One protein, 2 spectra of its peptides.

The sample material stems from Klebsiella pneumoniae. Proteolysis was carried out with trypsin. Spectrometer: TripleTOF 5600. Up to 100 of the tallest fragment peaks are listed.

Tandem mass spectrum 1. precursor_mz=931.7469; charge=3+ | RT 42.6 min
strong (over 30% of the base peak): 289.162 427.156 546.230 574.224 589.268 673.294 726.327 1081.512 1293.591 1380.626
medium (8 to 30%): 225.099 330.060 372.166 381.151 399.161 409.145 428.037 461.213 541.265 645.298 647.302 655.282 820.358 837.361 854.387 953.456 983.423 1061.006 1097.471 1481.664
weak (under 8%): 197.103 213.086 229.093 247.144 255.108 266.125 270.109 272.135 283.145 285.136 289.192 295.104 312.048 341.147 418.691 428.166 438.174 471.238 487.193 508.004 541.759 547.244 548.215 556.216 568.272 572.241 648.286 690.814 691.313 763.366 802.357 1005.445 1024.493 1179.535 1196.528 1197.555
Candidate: SDSHFVFYNNTTSPDGAVQHQGDNR
Conf.: 99%
Identified fragments: 289.16: y2, 1293.59: y12, 1081.51: y10, 726.33: y6, 574.22: b5, 673.29: b6, 427.16: b4, 546.23: a5, 589.27: y5, 1380.63: y13, 854.39: y7, 820.36: b7, 399.16: a4, 461.21: y4, 953.46: y8, 225.10: internal SH, 1481.66: y14, 645.30: a6, 409.15: b4-H2O, 372.17: internal SHF, 1097.47: b9, 837.36: y7-NH3, 647.30: y12(2+), 983.42: b8, 655.28: b6-H2O, 541.27: y10(2+), 272.14: y2-NH3, 691.31: y13(2+) M+1, 1024.49: y9, 572.24: y5-NH3, 341.15: internal PDGA, 418.69: y7-H2O(2+), 1196.53: y11, 690.81: y13(2+), 247.14: internal FV, 197.10: internal SH-CO, 568.27: internal PDGAVQ, 802.36: b7-H2O, 471.24: internal SHFV, 438.17: internal HQGD, 487.19: internal DSHF, 285.14: internal HF, 213.09: internal PD, 556.22: b5-H2O, 270.11: internal PDG, 229.09: internal NN, 266.13: internal QH

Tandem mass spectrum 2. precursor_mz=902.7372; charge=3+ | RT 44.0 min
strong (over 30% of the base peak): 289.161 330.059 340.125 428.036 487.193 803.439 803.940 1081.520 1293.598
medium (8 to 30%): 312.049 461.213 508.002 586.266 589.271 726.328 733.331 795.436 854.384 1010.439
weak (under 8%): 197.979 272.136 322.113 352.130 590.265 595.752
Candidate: DSHFVFYNNTTSPDGAVQHQGDNR
Conf.: 99%
Identified fragments: 289.16: y2, 340.13: b3, 487.19: b4, 1293.60: y12, 1081.52: y10, 854.38: y7, 586.27: b5, 589.27: y5, 726.33: y6, 733.33: b6, 461.21: y4, 1010.44: b8, 322.11: b3-H2O, 590.27: y11-NH3(2+), 272.14: y2-NH3

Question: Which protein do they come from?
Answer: Chemical-damaging agent resistance protein C (terE, A0A2U8T1Z9).

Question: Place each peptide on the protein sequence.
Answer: SDSHFVFYNNTTSPDGAVQHQGDNR (56-80), DSHFVFYNNTTSPDGAVQHQGDNR (57-80).

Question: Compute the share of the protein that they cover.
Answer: 25 of 191 residues; coverage 13%.